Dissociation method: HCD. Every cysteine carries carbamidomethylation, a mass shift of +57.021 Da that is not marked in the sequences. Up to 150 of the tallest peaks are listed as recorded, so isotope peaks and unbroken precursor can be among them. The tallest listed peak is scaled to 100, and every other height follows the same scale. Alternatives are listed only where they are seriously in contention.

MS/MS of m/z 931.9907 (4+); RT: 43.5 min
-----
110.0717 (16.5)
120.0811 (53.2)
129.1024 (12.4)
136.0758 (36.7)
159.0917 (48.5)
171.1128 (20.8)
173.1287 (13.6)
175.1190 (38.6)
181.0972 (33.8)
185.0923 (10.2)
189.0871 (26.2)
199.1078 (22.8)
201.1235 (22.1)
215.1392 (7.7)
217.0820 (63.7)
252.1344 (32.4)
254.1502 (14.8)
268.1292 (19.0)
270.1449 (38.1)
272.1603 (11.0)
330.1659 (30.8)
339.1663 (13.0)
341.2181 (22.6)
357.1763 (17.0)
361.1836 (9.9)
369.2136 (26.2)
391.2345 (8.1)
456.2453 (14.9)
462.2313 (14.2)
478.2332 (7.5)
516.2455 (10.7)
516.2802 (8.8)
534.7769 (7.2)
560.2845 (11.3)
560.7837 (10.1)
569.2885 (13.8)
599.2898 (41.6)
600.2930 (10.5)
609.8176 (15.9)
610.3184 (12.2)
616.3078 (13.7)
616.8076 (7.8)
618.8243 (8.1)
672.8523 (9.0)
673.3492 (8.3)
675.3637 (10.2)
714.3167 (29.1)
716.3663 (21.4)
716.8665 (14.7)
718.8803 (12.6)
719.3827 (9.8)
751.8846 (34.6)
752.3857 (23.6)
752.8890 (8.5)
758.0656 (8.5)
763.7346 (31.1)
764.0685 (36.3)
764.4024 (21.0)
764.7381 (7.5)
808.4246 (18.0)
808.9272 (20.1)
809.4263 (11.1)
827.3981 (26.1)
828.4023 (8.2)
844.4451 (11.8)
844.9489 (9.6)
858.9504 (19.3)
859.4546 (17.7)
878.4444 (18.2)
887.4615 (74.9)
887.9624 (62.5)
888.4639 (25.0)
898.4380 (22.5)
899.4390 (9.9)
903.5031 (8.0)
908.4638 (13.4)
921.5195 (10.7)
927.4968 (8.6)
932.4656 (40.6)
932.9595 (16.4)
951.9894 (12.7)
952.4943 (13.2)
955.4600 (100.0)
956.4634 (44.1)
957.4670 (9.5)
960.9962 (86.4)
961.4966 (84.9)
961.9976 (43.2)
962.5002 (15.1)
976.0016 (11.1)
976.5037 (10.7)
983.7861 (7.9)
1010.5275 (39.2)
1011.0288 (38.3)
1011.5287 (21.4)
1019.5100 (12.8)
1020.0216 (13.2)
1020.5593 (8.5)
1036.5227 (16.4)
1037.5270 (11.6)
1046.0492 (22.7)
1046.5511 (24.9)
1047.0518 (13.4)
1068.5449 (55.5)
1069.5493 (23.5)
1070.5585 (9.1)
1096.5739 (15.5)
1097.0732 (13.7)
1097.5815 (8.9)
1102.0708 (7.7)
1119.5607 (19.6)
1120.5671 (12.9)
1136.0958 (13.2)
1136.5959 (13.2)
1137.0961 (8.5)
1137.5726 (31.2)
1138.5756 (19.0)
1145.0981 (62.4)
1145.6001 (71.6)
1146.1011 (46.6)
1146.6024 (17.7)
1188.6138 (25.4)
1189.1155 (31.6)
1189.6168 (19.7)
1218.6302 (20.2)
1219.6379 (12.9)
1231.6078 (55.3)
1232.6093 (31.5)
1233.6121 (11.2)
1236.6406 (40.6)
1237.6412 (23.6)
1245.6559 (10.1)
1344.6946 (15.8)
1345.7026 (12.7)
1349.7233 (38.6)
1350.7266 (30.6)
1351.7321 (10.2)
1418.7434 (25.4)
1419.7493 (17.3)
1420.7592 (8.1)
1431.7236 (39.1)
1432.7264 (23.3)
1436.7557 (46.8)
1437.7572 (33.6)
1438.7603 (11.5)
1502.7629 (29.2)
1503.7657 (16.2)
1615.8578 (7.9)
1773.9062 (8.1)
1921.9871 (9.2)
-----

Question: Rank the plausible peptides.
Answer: {"SELWGVVHGATVLSPTAVFGTLASLYLGALDHTADR": "confident"}

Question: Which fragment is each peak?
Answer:
- imm(H), 110.0717
- imm(F), 120.0811
- imm(Y), 136.0758
- imm(W), 159.0917
- internal AV, 171.1128
- internal TV-28, 173.1287
- y1, 175.1190
- y3(2+), 181.0972
- internal SP, 185.0923
- a2, 189.0871
- internal PT, 199.1078
- internal TV, 201.1235
- internal TL, 215.1392
- b2, 217.0820
- internal PTA-18, 252.1344
- internal ATV-18, 254.1502
- internal PTA, 270.1449
- internal ATV, 272.1603
- b3, 330.1659
- internal SPTA, 357.1763
- y3, 361.1836
- internal PTAV, 369.2136
- y4, 462.2313
- y9(2+), 478.2332
- b4, 516.2455
- internal PTAVF, 516.2802
- y10(2+), 534.7769
- b11-18(2+), 560.2845
- b11-18(2+) M+1, 560.7837
- b11(2+), 569.2885
- y5, 599.2898
- y5 M+1, 600.2930
- b12-18(2+), 609.8176
- b12-18(2+) M+1, 610.3184
- y11(2+), 616.3078
- y11(2+) M+1, 616.8076
- b12(2+), 618.8243
- y12(2+), 672.8523
- y12(2+) M+1, 673.3492
- b13(2+), 675.3637
- y6, 714.3167
- y13(2+), 716.3663
- y13(2+) M+1, 716.8665
- b14(2+), 718.8803
- b14(2+) M+1, 719.3827
- y14(2+), 751.8846
- y14(2+) M+1, 752.3857
- y14(2+) M+2, 752.8890
- y22(3+), 763.7346
- y22(3+) M+1, 764.0685
- y22(3+) M+2, 764.4024
- y22(3+) M+3, 764.7381
- y15(2+), 808.4246
- b16-18(2+), 808.9272
- b16-18(2+) M+1, 809.4263
- y7, 827.3981
- y7 M+1, 828.4023
- b17-18(2+), 844.4451
- b17-18(2+) M+1, 844.9489
- y16(2+), 858.9504
- y16(2+) M+1, 859.4546
- y17(2+), 887.4615
- y17(2+) M+1, 887.9624
- y17(2+) M+2, 888.4639
- y8, 898.4380
- y8 M+1, 899.4390
- b8, 908.4638
- y18-18(2+), 951.9894
- y18-18(2+) M+1, 952.4943
- y9, 955.4600
- y9 M+1, 956.4634
- y9 M+2, 957.4670
- y18(2+), 960.9962
- y18(2+) M+1, 961.4966
- y18(2+) M+2, 961.9976
- y18(2+) M+3, 962.5002
- y19(2+), 1010.5275
- y19(2+) M+1, 1011.0288
- y19(2+) M+2, 1011.5287
- b10, 1036.5227
- b10 M+1, 1037.5270
- y20(2+), 1046.0492
- y20(2+) M+1, 1046.5511
- y20(2+) M+2, 1047.0518
- y10, 1068.5449
- y10 M+1, 1069.5493
- y10 M+2, 1070.5585
- y21(2+), 1096.5739
- y21(2+) M+1, 1097.0732
- y21(2+) M+2, 1097.5815
- b11-18, 1119.5607
- b11-18 M+1, 1120.5671
- y22-18(2+), 1136.0958
- y22-18(2+) M+1, 1136.5959
- y22-18(2+) M+2, 1137.0961
- b11, 1137.5726
- b11 M+1, 1138.5756
- y22(2+), 1145.0981
- y22(2+) M+1, 1145.6001
- y22(2+) M+2, 1146.1011
- y22(2+) M+3, 1146.6024
- y23(2+), 1188.6138
- y23(2+) M+1, 1189.1155
- y23(2+) M+2, 1189.6168
- b12-18, 1218.6302
- b12-18 M+1, 1219.6379
- y11, 1231.6078
- y11 M+1, 1232.6093
- y11 M+2, 1233.6121
- b12, 1236.6406
- b12 M+1, 1237.6412
- y12, 1344.6946
- y12 M+1, 1345.7026
- b13, 1349.7233
- b13 M+1, 1350.7266
- b13 M+2, 1351.7321
- b14-18, 1418.7434
- b14-18 M+1, 1419.7493
- b14-18 M+2, 1420.7592
- y13, 1431.7236
- y13 M+1, 1432.7264
- b14, 1436.7557
- b14 M+1, 1437.7572
- b14 M+2, 1438.7603
- y14, 1502.7629
- y14 M+1, 1503.7657
- y15, 1615.8578
- y17, 1773.9062

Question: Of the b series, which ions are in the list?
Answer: b2, b3, b4, b8, b10, b11, b12, b13 and b14.

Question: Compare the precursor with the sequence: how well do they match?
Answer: Theoretical m/z = 931.9888, thus error = +2.0 ppm.

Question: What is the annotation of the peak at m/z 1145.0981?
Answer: The peak at m/z 1145.0981 belongs to y22(2+), i.e. the last 22 residues (PTAVFGTLASLYLGALDHTADR), charge 2+.